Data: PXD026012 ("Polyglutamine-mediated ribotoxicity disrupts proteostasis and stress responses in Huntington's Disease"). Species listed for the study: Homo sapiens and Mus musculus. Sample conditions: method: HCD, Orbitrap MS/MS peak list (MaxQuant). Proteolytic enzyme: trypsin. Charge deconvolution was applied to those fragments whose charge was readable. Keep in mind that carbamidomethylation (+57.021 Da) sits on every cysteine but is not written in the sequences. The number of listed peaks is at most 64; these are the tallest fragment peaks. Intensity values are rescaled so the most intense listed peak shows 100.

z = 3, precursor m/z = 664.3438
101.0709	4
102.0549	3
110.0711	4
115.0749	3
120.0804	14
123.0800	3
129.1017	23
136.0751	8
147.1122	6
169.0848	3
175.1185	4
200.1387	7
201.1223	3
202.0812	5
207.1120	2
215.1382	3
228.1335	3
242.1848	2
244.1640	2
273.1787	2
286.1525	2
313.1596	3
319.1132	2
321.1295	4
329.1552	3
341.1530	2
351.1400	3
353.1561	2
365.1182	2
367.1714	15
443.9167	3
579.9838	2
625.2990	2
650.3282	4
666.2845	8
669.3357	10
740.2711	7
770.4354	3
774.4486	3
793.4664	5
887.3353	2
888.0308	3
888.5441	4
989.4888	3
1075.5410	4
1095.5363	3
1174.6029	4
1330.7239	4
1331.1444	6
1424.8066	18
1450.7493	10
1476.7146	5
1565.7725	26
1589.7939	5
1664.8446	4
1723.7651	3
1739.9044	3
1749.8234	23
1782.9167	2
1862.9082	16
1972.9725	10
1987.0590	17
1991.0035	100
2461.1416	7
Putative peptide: KLCLNICVGESGDRLTR (90%)
PTMs: only the fixed ones
Formula: C81H143N27O27S2
Share of listed intensity explained: 34%
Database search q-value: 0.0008
Organism: Homo sapiens
Order not shown by the fragments: N5-I6, C7-D13, R14-T16
Assignments:
101.0709	4 = none
102.0549	3 = imm. E
110.0711	4 = none
115.0749	3 = none
120.0804	14 = none
123.0800	3 = none
129.1017	23 = none
136.0751	8 = none
147.1122	6 = none
169.0848	3 = none
175.1185	4 = y(1)
200.1387	7 = none
201.1223	3 = none
202.0812	5 = none
207.1120	2 = none
215.1382	3 = none
228.1335	3 = none
242.1848	2 = b(2)
244.1640	2 = none
273.1787	2 = y(4)^2+
286.1525	2 = none
313.1596	3 = none
319.1132	2 = none
321.1295	4 = none
329.1552	3 = none
341.1530	2 = none
351.1400	3 = none
353.1561	2 = none
365.1182	2 = none
367.1714	15 = none
443.9167	3 = none
579.9838	2 = none
625.2990	2 = y(11)^2+
650.3282	4 = none
666.2845	8 = none
669.3357	10 = none
740.2711	7 = none
770.4354	3 = none
774.4486	3 = none
793.4664	5 = none
887.3353	2 = none
888.0308	3 = none
888.5441	4 = none
989.4888	3 = none
1075.5410	4 = none
1095.5363	3 = none
1174.6029	4 = none
1330.7239	4 = none
1331.1444	6 = none
1424.8066	18 = none
1450.7493	10 = none
1476.7146	5 = y(13)
1565.7725	26 = none
1589.7939	5 = y(14)
1664.8446	4 = none
1723.7651	3 = none
1739.9044	3 = none
1749.8234	23 = y(15)
1782.9167	2 = none
1862.9082	16 = y(16)
1972.9725	10 = none
1987.0590	17 = none
1991.0035	100 = precursor
2461.1416	7 = none